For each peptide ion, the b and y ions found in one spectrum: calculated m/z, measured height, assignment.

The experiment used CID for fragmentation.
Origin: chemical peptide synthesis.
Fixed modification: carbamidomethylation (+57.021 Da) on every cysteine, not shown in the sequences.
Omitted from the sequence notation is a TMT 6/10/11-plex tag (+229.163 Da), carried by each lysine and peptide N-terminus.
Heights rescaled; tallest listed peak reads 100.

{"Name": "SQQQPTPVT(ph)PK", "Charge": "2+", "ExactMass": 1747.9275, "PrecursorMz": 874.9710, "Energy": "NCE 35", "Mz": [317.202, 376.276, 445.261, 473.328, 573.319, 654.343, 701.378, 753.411, 798.431, 850.464, 899.478, 951.511, 1048.564, 1095.600, 1276.614], "i": [1, 6, 2, 100, 5, 1, 25, 5, 3, 7, 16, 5, 9, 6, 8], "label": ["b1", "y1", "b2", "y2", "b3", "y3", "b4", "y4", "b5", "y5", "b6", "y6", "y7", "b8", "b9"]}

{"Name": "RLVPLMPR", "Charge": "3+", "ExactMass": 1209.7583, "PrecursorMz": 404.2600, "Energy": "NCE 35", "Mz": [175.119, 193.639, 250.181, 272.172, 299.716, 307.178, 348.242, 356.712, 386.271, 413.254, 470.304, 499.355, 516.296, 518.831, 598.424, 613.349, 695.477, 712.417, 808.561, 825.502, 939.601], "i": [18, 36, 25, 17, 27, 53, 32, 1, 95, 1, 100, 4, 25, 12, 12, 92, 1, 10, 13, 5, 4], "label": ["y1", "b1 2+", "b2 2+", "y2", "b3 2+", "y5 2+", "b4 2+", "y6 2+", "b1", "y7 2+", "b6 2+", "b2", "y4", "b7 2+", "b3", "y5", "b4", "y6", "b5", "y7", "b6"]}

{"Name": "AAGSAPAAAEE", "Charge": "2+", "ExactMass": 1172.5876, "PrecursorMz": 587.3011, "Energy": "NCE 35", "Mz": [277.103, 301.207, 348.140, 372.244, 419.177, 429.266, 490.214, 516.298, 658.304, 745.336, 755.425, 802.358, 826.462, 873.395, 897.499, 1026.542], "i": [16, 5, 11, 5, 17, 8, 6, 75, 100, 2, 12, 16, 28, 3, 44, 5], "label": ["y2", "b1", "y3", "b2", "y4", "b3", "y5", "b4", "y7", "y8", "b7", "y9", "b8", "y10", "b9", "b10"]}

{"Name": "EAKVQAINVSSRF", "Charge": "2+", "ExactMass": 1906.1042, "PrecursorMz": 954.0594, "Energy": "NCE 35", "Mz": [322.187, 359.213, 409.219, 430.250, 447.246, 496.251, 543.340, 595.320, 599.882, 656.903, 706.437, 709.363, 739.438, 749.953, 774.957, 787.508, 793.469, 822.447, 871.520, 886.576, 893.484, 1014.635, 1021.543, 1085.672, 1120.611, 1198.756, 1312.799, 1411.867, 1477.869, 1498.899, 1548.906, 1585.931], "i": [1, 9, 3, 6, 2, 10, 14, 8, 12, 59, 22, 22, 6, 11, 100, 39, 5, 12, 47, 26, 23, 24, 31, 22, 29, 20, 15, 11, 7, 4, 17, 3], "label": ["y2", "b1", "y3", "b2", "y8 2+", "y4", "b6 2+", "y5", "b7 2+", "b8 2+", "b9 2+", "y6", "y11 2+", "b10 2+", "y12 2+", "b3", "b11 2+", "y7", "b12 2+", "b4", "y8", "b5", "y9", "b6", "y10", "b7", "b8", "b9", "y11", "b10", "y12", "b11"]}

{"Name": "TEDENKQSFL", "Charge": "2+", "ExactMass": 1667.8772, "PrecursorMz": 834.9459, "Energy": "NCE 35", "Mz": [331.218, 460.260, 575.287, 588.319, 652.348, 669.841, 695.864, 704.330, 769.399, 818.373, 851.519, 965.562, 1094.604, 1175.631, 1209.631, 1303.689, 1338.674], "i": [7, 17, 100, 19, 42, 2, 47, 22, 49, 9, 10, 23, 73, 5, 19, 2, 10], "label": ["b1", "b2", "b3", "b6 2+", "b7 2+", "y9 2+", "b8 2+", "b4", "b9 2+", "b5", "y5", "y6", "y7", "b6", "y8", "b7", "y9"]}

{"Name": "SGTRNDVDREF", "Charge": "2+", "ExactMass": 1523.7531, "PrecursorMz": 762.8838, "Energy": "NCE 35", "Mz": [317.202, 374.224, 451.230, 475.271, 480.259, 537.773, 566.257, 604.786, 631.372, 665.325, 680.344, 745.415, 780.352, 860.442, 894.395, 959.511, 1074.538], "i": [1, 1, 80, 2, 1, 23, 4, 2, 7, 80, 40, 100, 5, 86, 6, 4, 85], "label": ["b1", "b2", "y3", "b3", "b7 2+", "b8 2+", "y4", "y10 2+", "b4", "y5", "b10 2+", "b5", "y6", "b6", "y7", "b7", "b8"]}

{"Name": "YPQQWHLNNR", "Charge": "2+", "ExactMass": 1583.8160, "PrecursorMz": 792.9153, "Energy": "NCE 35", "Mz": [393.234, 403.205, 516.289, 535.274, 591.817, 596.802, 618.345, 648.838, 653.348, 705.859, 746.403, 839.427, 932.483, 967.486, 1069.542, 1095.544, 1182.626, 1192.597, 1296.669, 1410.712], "i": [38, 4, 7, 4, 4, 19, 5, 4, 12, 5, 11, 11, 11, 7, 9, 3, 5, 100, 1, 5], "label": ["b1", "y3", "y4", "b6 2+", "b7 2+", "y9 2+", "b3", "b8 2+", "y5", "b9 2+", "b4", "y6", "b5", "y7", "b6", "y8", "b7", "y9", "b8", "b9"]}

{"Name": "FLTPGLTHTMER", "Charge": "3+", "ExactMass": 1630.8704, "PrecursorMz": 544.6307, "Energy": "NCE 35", "Mz": [175.119, 268.628, 304.162, 337.158, 377.239, 387.682, 435.202, 444.224, 472.735, 490.323, 521.261, 536.250, 548.821, 571.785, 591.370, 599.345, 628.327, 664.865, 673.309, 729.387, 745.445, 774.356, 858.529, 887.440, 944.462, 959.576, 1041.515], "i": [13, 4, 5, 47, 10, 38, 36, 6, 3, 26, 68, 72, 11, 5, 100, 17, 3, 4, 94, 48, 85, 58, 54, 4, 9, 39, 8], "label": ["y1", "y4 2+", "y2", "y5 2+", "b1", "y6 2+", "y3", "y7 2+", "y8 2+", "b2", "y9 2+", "y4", "b8 2+", "y10 2+", "b3", "b9 2+", "y11 2+", "b10 2+", "y5", "b11 2+", "b5", "y6", "b6", "y7", "y8", "b7", "y9"]}